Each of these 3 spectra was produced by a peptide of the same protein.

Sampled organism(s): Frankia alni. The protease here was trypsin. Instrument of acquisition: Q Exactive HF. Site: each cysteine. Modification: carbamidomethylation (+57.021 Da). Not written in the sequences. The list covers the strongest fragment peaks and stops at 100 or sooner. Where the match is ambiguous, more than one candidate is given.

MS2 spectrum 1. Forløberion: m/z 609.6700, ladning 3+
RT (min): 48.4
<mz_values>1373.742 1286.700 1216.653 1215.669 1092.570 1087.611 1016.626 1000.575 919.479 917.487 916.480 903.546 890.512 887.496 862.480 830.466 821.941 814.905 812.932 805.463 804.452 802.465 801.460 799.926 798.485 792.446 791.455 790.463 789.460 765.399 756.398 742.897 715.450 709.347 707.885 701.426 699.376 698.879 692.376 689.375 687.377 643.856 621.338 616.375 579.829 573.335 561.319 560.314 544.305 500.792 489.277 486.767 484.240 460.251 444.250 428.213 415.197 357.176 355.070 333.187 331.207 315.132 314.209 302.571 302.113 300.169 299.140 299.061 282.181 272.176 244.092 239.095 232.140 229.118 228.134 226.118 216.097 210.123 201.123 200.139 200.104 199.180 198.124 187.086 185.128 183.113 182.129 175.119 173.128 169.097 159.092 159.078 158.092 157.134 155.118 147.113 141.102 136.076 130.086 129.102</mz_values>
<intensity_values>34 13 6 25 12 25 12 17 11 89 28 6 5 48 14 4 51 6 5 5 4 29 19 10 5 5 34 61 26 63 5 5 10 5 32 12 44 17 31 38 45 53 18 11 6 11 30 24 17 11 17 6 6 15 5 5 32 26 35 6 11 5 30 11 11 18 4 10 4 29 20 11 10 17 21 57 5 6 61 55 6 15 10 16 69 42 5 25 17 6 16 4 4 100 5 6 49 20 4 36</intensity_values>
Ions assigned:
157.134,a2
158.092,y1-NH3
175.119,y1
185.128,b2
200.104,internal-AGA
216.097,internal-GAS
232.140,y2
315.132,internal-DQA
331.207,y3
357.176,internal-LDQ
428.213,internal-LDQA
444.250,y8++
460.251,y4
500.792,y9++
544.305,y10++
573.335,y5
579.829,y11++
643.856,y13++
698.879,y14-H2O++
699.376,y14-NH3++
701.426,y6
707.885,y14++
756.398,y15-H2O++
765.399,y15++
812.932,y16-H2O++
821.941,y16++
830.466,y7
887.496,y8
1000.575,y9
1087.611,y10
1215.669,y12
1286.700,y13
Putative peptide: ALLDQAGASLGEKIEVGR [99%]

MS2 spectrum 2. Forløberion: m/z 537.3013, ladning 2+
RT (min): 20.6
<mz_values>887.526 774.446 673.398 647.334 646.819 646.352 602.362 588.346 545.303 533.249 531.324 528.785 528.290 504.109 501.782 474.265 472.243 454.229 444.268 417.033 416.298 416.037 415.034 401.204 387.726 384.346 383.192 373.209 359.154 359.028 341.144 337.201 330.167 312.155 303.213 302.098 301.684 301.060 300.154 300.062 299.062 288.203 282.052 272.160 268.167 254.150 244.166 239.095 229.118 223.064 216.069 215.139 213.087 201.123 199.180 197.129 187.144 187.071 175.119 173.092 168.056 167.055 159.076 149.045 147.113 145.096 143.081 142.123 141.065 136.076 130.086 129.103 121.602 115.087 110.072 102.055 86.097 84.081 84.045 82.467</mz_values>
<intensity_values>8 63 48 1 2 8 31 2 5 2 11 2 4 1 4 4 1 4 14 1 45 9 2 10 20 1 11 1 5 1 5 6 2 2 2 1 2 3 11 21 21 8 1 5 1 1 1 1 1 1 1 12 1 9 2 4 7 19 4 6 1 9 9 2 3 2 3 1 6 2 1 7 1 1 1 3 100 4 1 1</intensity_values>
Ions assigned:
84.081,imm K-NH3
86.097,imm L/I
115.087,internal-AA-CO
129.103,y1-H2O
130.086,y1-NH3
143.081,internal-AA
145.096,internal-TA-CO
147.113,y1
159.076,a2
173.092,internal-TA
187.071,b2
187.144,internal-IT-CO
197.129,internal-IT-H2O
201.123,internal-DI-CO
215.139,internal-IT
229.118,internal-DI
272.160,a3
300.154,b3
301.684,y5++
303.213,y2
312.155,internal-DIT-H2O
330.167,internal-DIT
337.201,y6++
359.154,internal-TAAD
373.209,a4
383.192,b4-H2O
387.726,y7++
401.204,b4
416.298,y3
444.268,y8++
454.229,b5-H2O
472.243,b5
501.782,y9++
528.290,parent-H2O++
528.785,parent-NH3++
531.324,y4
602.362,y5
673.398,y6
774.446,y7
887.526,y8
Putative peptide: ADITAADIRK [99%]

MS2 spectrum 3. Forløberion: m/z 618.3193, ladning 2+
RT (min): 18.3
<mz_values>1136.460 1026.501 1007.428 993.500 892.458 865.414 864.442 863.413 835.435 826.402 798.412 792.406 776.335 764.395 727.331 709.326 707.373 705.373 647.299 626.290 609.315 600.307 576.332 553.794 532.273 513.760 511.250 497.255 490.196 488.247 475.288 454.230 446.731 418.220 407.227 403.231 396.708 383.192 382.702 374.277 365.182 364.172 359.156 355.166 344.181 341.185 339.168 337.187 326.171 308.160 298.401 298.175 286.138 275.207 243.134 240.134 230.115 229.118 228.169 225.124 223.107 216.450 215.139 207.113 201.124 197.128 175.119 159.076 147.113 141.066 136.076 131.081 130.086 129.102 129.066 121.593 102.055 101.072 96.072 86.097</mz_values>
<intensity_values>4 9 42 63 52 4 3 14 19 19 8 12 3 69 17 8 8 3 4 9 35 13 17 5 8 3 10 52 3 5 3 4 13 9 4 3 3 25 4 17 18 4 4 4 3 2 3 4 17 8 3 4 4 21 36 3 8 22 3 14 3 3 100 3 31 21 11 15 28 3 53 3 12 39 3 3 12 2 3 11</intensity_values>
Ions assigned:
86.097,imm L/I
101.072,internal-GA-CO
102.055,a1
129.066,internal-GA
129.102,y1-H2O
130.086,y1-NH3
131.081,internal-TG-CO
141.066,internal-TG-H2O
147.113,y1
159.076,internal-TG
215.139,a2
225.124,b2-H2O
228.169,internal-VK
230.115,internal-TGA
243.134,b2
275.207,y2
326.171,b3-H2O
344.181,b3
374.277,y3
382.702,y7++
383.192,b4-H2O
418.220,y8++
446.731,y9++
454.230,b5-H2O
488.247,y10-H2O++
497.255,y10++
511.250,b6-H2O
553.794,y11++
576.332,y5
609.315,parent-H2O++
707.373,y6
764.395,y7
835.435,y8
892.458,y9
993.500,y10
Putative peptide: ELTGAGMSDVKK [99%]
Probably mixed in: VEGSSEDELDR, 2+, precursor 618.27. Ions: y1 175.119, b2 229.118, b3 286.138, y3 403.231, y4 532.273, y5 647.299, y9 1007.428

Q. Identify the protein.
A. Elongation factor Ts (tsf, Q0RDQ5).

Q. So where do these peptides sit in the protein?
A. ADITAADIRK (2-11), ELTGAGMSDVKK (14-25), ALLDQAGASLGEKIEVGR (178-195).

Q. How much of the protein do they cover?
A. They cover 40 of 204 residues (20%).